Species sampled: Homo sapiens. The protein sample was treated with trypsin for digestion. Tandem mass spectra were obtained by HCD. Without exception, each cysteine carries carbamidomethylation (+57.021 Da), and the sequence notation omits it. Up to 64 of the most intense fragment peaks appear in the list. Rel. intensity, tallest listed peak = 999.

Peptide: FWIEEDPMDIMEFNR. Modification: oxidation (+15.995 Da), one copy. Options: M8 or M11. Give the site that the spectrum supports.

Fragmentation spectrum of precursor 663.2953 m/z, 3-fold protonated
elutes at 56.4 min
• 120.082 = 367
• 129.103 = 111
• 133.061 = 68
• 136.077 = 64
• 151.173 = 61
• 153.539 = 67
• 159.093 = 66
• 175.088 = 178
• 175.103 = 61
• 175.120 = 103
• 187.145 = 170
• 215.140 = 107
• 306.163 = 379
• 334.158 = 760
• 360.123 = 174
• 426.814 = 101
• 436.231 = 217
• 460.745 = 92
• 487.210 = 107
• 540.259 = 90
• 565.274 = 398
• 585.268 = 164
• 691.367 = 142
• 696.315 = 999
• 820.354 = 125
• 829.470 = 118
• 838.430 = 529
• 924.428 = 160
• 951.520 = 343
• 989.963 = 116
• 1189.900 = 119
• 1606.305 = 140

M8 bears the modification, and the peptide is FWIEEDPM(ox)DIMEFNR. The signal assigned to y5+ at 696.315 and y7+ at 924.428 is compatible with M8 and not with M11.

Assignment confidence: firm, 99%
Ions assigned: F immonium (120.08) | W immonium (159.09) | y1+ (175.12) | a2+ (306.16) | b2+ (334.16) | internal DPM(ox) (360.12) | y3+ (436.23) | y4+ (565.27) | y5+ (696.32) | b6+ (820.35) | y7+ (924.43)